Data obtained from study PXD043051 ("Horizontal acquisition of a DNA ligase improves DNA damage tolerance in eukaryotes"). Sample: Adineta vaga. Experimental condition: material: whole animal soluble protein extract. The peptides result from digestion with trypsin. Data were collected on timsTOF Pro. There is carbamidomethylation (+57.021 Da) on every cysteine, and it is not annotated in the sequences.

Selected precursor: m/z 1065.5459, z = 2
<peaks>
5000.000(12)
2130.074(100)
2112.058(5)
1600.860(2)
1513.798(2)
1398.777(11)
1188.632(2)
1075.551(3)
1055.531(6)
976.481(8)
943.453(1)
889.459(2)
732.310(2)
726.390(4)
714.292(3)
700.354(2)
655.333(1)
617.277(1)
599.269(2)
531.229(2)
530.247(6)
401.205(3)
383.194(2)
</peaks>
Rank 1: [+42.0106]-SASLESDPILVSYHDSIVR
Estimated confidence: 0.99
PTMs: acetylation on the N-terminus
Formula: C93H148N24O33
Explained intensity: 87%
Backbone bonds with an ion: 9 of 18
Neutral mass: 2129.077 Da
Order not shown by the fragments: S1-L4, P8-I9, H14-R19
Peaks accounted for:
726.390 y6
889.459 y7
976.481 y8
1075.551 y9
1188.632 y10
1398.777 y12
1513.798 y13
1600.860 y14
401.205 b4
530.247 b5
617.277 b6
732.310 b7
1055.531 b10
383.194 b4-18
599.269 b6-18
714.292 b7-18
2130.074 prec